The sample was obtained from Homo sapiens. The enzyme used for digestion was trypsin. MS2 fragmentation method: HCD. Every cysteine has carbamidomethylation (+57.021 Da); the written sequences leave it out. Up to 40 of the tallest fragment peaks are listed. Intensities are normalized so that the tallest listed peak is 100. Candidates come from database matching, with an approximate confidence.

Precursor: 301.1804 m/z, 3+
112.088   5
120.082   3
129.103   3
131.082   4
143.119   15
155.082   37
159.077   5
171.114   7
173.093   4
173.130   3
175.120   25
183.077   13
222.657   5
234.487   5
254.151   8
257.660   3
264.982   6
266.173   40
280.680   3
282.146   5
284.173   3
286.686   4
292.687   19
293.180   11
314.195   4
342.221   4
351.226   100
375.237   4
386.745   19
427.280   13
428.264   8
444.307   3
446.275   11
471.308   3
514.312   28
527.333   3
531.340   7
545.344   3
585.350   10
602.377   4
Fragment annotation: 112.088 = R-NH3 immonium, 131.082 = int AS-CO, 143.119 = int AV-CO, 159.077 = int AS, 171.114 = int AV, 173.093 = a2, 175.120 = y1, 183.077 = b2-H2O, 222.657 = y3++, 234.487 = y6+++, 257.660 = y4-NH3++, 266.173 = y4++, 282.146 = b3-H2O, 292.687 = y5-H2O++, 293.180 = y5-NH3++, 314.195 = y2-NH3, 342.221 = y6-H2O++, 351.226 = y6++, 386.745 = y7++, 427.280 = y3-NH3, 428.264 = int ASLR, 444.307 = y3, 514.312 = y4-NH3, 531.340 = y4, 585.350 = y5-NH3, 602.377 = y5
Assignment: EAVASLRR (confidence 0.99)
PTMs: none | Chemical formula: C37H68N14O12 | Theoretical neutral mass: 900.5141 Da | Precursor mass error: +5.8 ppm | Explained intensity: 80% | Cleavages seen: 6 of 7 | Organism: Homo sapiens | Measured neutral mass: 900.519 Da